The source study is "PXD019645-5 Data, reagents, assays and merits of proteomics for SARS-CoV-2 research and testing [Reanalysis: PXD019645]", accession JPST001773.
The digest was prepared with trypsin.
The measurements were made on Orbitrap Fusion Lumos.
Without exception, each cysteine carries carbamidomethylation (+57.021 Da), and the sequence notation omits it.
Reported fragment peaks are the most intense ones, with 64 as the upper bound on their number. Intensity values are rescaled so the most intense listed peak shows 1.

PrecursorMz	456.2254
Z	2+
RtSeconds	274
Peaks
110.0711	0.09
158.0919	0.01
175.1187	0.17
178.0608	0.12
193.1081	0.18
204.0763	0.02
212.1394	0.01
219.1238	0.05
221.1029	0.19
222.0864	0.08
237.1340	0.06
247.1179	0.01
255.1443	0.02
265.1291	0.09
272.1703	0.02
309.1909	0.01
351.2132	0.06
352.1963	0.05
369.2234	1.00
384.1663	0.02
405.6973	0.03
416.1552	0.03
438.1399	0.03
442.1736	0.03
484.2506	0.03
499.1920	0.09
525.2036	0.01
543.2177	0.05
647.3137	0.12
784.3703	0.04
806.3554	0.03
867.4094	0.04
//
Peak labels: 158.0919: y1-NH3; 175.1187: y1; 255.1443: y2-NH3; 272.1703: y2; 351.2132: y3-H2O; 352.1963: y3-NH3; 369.2234: y3; 442.1736: b3; 525.2036: b4-H2O; 543.2177: b4
Peptide call: FFM[+15.9949]TPPR, probability 95%
Modifications: oxidation on M3; Elemental formula: C43H62N10O10S; Matched intensity: 51%